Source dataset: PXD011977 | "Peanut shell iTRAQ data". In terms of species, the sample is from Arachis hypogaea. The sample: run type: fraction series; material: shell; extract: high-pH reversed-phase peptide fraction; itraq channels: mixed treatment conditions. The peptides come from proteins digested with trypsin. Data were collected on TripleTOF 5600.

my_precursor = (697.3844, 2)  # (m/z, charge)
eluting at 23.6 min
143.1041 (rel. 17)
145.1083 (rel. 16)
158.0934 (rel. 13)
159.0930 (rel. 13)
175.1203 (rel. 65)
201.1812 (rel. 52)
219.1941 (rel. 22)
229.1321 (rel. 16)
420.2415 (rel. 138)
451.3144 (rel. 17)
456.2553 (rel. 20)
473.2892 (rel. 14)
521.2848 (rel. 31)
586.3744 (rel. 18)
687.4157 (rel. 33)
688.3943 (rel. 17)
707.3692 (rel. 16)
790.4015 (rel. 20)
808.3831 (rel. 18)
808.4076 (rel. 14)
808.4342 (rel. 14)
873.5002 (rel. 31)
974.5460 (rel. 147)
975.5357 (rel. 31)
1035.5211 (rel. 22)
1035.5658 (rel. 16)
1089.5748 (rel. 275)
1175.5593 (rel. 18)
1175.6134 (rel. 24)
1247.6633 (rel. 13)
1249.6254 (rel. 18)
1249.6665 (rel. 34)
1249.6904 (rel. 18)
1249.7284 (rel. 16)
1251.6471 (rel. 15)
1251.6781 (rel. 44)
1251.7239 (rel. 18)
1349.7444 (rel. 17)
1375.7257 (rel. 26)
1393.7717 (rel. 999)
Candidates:
  (itraq8)-DTWTINLAR [firm, 99%]
Mods: an iTRAQ 8-plex tag on the N-terminus
Elemental formula: C55[13C]7H100N17[15N]O18
Monoisotopic mass: 1392.7668 Da
Precursor mass error: -9.0 ppm
Bond coverage: 6 of 8
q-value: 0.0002
Residues the ladder does not order: N6-A8
Matched peaks: 158.09 y1-NH3, 159.09 imm W, 175.12 y1, 229.13 y2-NH3, 420.24 b1, 456.26 y4-NH3, 473.29 y4, 521.28 b2, 586.37 y5, 687.42 y6, 688.39 precursor-H2O²⁺, 707.37 b3, 790.40 b4-H2O, 808.41 b4, 873.50 y7, 974.55 y8, 1393.77 precursor